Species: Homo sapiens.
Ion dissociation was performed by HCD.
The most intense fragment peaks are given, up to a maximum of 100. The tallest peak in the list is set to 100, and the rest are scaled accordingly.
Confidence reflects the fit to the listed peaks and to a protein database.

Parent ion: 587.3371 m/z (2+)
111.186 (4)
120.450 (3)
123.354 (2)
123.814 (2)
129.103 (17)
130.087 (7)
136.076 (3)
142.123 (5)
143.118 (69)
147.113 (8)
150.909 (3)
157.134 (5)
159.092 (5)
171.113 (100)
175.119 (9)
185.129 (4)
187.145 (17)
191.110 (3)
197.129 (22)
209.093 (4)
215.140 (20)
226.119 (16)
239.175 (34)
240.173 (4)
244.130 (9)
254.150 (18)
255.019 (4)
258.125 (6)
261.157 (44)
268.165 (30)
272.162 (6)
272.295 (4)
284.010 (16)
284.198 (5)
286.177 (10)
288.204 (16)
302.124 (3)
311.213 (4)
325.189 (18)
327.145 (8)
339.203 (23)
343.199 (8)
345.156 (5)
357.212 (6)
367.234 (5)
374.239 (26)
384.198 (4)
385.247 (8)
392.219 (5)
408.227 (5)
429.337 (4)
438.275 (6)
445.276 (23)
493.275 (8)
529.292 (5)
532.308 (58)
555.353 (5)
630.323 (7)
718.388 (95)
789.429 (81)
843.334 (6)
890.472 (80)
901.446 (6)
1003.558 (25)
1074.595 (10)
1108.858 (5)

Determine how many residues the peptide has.
11 residues in total.

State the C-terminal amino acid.
K, lysine.

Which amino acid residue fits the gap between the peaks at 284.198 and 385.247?
Peak-to-peak difference 101.049; matches threonine (T), residue mass 101.048.

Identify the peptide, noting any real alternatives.
VALTAWSAINK
Certainty: secure, 99%

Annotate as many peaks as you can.
| m/z | ion |
|---|---|
| 129.103 | y1-H2O |
| 130.087 | y1-NH3 |
| 143.118 | a2 |
| 147.113 | y1 |
| 157.134 | AL-CO internal |
| 159.092 | immonium W |
| 171.113 | b2 |
| 185.129 | AL internal |
| 187.145 | LT-CO internal |
| 197.129 | LT-H2O internal |
| 215.140 | LT internal |
| 244.130 | y2-NH3 |
| 254.150 | SAI-H2O internal |
| 258.125 | AW internal |
| 261.157 | y2 |
| 268.165 | ALT-H2O internal |
| 272.162 | SAI internal |
| 284.198 | b3 |
| 286.177 | ALT internal |
| 327.145 | AWS-H2O internal |
| 345.156 | AWS internal |
| 357.212 | y3-NH3 |
| 367.234 | b4-H2O |
| 374.239 | y3 |
| 385.247 | b4 |
| 438.275 | b5-H2O |
| 445.276 | y4 |
| 493.275 | y9-H2O^2+ |
| 529.292 | y10-NH3^2+ |
| 532.308 | y5 |
| 718.388 | y6 |
| 789.429 | y7 |
| 890.472 | y8 |
| 1003.558 | y9 |
| 1074.595 | y10 |

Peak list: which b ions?
b2, b3 and b4.

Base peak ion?
The ion observed at m/z 171.113 is b2. It represents the first 2 residues (VA), charge 1+.

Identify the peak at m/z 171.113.
m/z 171.113 = b2; the first 2 residues (VA), charge 1+.